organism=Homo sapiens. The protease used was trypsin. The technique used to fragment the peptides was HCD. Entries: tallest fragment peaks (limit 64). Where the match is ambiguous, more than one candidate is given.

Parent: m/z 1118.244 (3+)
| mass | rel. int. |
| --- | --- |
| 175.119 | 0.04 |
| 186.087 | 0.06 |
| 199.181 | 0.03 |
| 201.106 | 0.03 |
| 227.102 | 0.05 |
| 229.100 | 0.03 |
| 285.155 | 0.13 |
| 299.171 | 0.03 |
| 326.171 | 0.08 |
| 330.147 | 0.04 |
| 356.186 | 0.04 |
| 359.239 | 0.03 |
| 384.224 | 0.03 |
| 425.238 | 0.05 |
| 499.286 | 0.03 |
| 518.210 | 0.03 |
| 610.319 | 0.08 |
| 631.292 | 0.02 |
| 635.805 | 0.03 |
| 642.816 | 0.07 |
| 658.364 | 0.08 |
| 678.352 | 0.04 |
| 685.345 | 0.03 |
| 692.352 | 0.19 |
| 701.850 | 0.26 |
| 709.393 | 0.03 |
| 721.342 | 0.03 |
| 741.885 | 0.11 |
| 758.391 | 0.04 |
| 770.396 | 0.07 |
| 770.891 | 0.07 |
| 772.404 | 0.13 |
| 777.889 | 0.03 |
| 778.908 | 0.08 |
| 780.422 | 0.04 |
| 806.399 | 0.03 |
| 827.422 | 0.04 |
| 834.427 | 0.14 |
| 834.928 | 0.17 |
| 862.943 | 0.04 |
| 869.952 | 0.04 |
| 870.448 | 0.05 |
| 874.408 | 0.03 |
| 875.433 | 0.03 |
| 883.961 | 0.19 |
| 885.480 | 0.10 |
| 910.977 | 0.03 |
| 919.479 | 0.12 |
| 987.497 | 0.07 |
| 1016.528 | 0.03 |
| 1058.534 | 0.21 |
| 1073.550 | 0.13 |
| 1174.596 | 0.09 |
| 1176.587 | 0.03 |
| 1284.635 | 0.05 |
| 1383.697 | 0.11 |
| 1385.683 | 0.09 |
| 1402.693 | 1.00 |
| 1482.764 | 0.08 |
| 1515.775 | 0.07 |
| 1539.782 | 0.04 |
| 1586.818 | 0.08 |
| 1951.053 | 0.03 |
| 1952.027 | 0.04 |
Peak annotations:
* 175.119 = y1 +R
* 359.239 = y3 +AI
* 658.364 = y6 +GNQ
* 772.404 = y7 +N
* 1016.528 = y9 +MI
* 1073.550 = y10 +G
* 1174.596 = y11 +T
* 1402.693 = y13 +PM
* 701.850 = y13++
* 1515.775 = y14 +I
* 758.391 = y14++
* 1586.818 = y15 +A
* 874.408 = b7
* 987.497 = b8 +I
* 1058.534 = b9 +A
* 1284.635 = b11 +PE
* 642.816 = b11++
* 1383.697 = b12 +V
* 692.352 = b12++
* 1482.764 = b13 +V
* 741.885 = b13++
* 1539.782 = b14 +G
* 770.396 = b14++
* 834.427 = b15++ +Q
* 883.961 = b16++ +V
* 919.479 = b17++ +A
* 834.928 = y16-NH3++
* 1952.027 = y19-H2O
* 199.181 = a2
* 186.087 = int. GQ
* 201.106 = int. PM-CO
* 227.102 = int. PE
* 229.100 = int. PM
* 285.155 = int. VGQ
* 299.171 = int. QVA
* 326.171 = int. PEV
* 330.147 = int. PMT
* 384.224 = int. VVGQ
* 425.238 = int. PEVV
* 518.210 = int. PMTGM
* 610.319 = int. PEVVGQ
* 631.292 = int. PMTGMI
* 770.891 = b14++ isotope
Rank 1: LLEYM(+15.99)AHIAPEVVGQVAIPMTGMINGNQAIR
Estimated probability: 99%
Lower-ranked matches: none
Chemical formula: C147H242N40O43S3; Intensity explained: 84%; Backbone bonds with an ion: 18 of 30; Protein match: Bcl-2-like protein 15 (BCL2L15, Q5TBC7); Protein's organism: Homo sapiens; Residues the ladder does not order: L1-H7, P10-E11, P19-M20, M23-I24, G26-Q28, A29-I30